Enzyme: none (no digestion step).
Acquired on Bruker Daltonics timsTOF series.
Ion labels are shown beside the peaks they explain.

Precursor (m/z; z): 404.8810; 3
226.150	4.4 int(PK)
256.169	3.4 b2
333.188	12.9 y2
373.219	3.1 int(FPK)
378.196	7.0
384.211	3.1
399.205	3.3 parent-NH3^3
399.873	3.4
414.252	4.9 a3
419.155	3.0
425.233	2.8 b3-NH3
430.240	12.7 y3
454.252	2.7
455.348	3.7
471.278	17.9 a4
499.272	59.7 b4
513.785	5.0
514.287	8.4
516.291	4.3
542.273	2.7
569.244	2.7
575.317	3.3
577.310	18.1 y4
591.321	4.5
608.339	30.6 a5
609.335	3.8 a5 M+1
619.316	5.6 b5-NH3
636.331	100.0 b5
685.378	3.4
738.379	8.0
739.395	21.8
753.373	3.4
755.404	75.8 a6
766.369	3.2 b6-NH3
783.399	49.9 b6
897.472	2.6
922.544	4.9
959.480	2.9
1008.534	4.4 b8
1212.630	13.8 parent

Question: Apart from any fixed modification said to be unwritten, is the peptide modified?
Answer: None.

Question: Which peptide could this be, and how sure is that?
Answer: {"RVWGHFPKW": "99%"}

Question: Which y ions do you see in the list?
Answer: y2, y3 and y4.

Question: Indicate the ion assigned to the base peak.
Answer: At m/z 636.331: b5, corresponding to the first 5 residues (RVWGH), charge 1+.

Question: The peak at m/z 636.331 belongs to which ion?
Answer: The identity of the m/z 636.331 peak is b5: the first 5 residues (RVWGH), charge 1+.

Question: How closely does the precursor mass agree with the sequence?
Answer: m/z (calc) = 404.8857; error = -11.6 ppm.